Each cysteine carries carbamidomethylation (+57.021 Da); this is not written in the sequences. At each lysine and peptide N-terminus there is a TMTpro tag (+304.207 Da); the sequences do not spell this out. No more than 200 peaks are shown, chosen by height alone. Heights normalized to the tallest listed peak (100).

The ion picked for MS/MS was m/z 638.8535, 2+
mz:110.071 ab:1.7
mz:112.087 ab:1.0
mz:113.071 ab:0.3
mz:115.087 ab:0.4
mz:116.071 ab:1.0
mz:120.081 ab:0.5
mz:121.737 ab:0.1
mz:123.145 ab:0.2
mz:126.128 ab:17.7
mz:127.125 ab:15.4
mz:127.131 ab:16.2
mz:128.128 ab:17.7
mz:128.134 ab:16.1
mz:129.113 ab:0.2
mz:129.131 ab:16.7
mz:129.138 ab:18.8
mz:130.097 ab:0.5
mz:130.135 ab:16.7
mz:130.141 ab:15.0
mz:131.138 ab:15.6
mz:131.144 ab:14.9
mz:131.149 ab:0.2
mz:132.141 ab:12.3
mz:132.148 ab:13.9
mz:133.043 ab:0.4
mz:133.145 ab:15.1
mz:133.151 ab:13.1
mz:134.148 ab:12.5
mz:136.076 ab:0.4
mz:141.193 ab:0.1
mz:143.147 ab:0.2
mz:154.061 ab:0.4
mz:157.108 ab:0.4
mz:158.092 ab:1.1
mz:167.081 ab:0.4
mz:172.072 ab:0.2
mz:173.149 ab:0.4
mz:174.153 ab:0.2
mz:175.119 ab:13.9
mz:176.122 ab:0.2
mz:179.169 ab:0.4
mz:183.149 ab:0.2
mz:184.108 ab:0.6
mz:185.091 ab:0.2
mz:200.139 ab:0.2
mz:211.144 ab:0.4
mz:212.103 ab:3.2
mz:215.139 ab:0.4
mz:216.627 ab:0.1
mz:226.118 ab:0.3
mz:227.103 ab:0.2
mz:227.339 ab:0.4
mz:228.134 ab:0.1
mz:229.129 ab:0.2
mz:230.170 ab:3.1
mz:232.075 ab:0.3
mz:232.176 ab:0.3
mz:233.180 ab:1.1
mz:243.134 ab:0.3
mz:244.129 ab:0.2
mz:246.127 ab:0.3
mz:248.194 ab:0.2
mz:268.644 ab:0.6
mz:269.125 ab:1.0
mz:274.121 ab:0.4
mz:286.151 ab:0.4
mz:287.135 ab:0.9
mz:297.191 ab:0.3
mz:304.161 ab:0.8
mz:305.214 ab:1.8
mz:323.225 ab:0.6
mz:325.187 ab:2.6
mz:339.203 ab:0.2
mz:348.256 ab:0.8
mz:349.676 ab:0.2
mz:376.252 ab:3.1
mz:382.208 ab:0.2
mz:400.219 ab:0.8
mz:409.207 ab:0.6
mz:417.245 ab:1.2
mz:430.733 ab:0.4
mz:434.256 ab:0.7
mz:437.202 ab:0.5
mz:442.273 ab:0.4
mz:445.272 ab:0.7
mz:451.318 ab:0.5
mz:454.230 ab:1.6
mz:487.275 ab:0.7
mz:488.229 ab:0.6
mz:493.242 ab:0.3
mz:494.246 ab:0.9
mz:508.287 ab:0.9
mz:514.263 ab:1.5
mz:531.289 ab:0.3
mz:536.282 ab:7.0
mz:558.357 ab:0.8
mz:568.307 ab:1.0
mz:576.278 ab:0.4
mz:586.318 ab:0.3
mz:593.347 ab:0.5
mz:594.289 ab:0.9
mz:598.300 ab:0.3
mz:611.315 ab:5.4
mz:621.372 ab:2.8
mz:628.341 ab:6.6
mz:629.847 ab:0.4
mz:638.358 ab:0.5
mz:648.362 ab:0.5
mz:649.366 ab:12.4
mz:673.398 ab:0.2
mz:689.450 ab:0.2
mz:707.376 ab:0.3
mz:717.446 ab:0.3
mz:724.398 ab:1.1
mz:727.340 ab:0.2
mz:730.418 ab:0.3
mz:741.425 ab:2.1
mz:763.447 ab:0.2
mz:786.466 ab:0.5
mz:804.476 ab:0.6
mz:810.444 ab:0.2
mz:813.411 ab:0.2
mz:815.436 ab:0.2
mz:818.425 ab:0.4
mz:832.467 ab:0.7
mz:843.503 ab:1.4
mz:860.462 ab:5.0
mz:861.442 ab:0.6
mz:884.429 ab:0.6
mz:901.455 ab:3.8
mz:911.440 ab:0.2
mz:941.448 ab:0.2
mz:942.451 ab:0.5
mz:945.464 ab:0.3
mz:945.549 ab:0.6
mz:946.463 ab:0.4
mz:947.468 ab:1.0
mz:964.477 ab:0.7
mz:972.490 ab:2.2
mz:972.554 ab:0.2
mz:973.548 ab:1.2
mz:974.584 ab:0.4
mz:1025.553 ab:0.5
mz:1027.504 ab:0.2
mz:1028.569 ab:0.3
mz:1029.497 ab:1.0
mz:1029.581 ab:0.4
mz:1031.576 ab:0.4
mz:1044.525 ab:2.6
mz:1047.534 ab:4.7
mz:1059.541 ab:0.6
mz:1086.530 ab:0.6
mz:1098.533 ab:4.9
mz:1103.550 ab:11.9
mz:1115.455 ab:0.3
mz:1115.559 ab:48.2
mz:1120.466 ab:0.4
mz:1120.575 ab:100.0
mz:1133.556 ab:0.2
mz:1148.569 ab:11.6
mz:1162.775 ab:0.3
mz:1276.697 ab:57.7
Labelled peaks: 112.087 [immonium R-NH3], 126.128 [reporter ion], 127.125 [reporter ion], 127.131 [reporter ion], 128.128 [reporter ion], 128.134 [reporter ion], 129.113 [immonium R], 129.131 [reporter ion], 129.138 [reporter ion], 130.135 [reporter ion], 130.141 [reporter ion], 131.138 [reporter ion], 131.144 [reporter ion], 131.149 [reporter ion], 132.141 [reporter ion], 132.148 [reporter ion], 133.043 [immonium C(cam)], 133.145 [reporter ion], 133.151 [reporter ion], 134.148 [reporter ion], 157.108 [y1-H2O], 158.092 [y1-NH3], 175.119 [y1], 176.122 [y1 M+1], 286.151 [y2-H2O], 287.135 [y2-NH3], 304.161 [y2], 305.214 [intact tag], 325.187 [int LPN], 348.256 [a1], 376.252 [b1], 400.219 [y3-NH3], 417.245 [y3], 454.230 [int PNLE], 508.287 [a2], 514.263 [y4-NH3], 531.289 [y4], 536.282 [b2], 611.315 [y5-NH3], 621.372 [a3], 628.341 [y5], 629.847 [parent-H2O^2], 649.366 [b3], 724.398 [y6-NH3], 741.425 [y6], 832.467 [a5], 860.462 [b5], 884.429 [y7-NH3], 901.455 [y7], 945.549 [a6], 973.548 [b6], 1276.697 [parent]
Assignment: ACLPNLER
Assignment confidence: high
Modifications: only the fixed ones; Calculated mass: 1275.6930 Da; Explained intensity: 62%; Bond coverage: 7 of 7; Protein match: NADH-cytochrome b5 reductase 3 (Cyb5r3, P20070); Protein positions: 283-290; Precursor neutral mass: 1275.692 Da; Residues whose order the peaks leave open: none

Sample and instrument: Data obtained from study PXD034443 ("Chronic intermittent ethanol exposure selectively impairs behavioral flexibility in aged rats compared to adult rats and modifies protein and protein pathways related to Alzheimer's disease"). The sample analysed here came from Rattus norvegicus. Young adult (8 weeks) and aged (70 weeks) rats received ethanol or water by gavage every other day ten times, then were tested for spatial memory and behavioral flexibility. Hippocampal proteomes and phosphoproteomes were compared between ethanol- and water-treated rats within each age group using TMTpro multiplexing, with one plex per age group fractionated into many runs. Recorded for this sample: material: hippocampus; time: young adult (8 weeks old at start); tmt mix: ethanol gavage and water gavage rats; fraction: 1. The sample was digested using trypsin. Spectra from Q Exactive HF.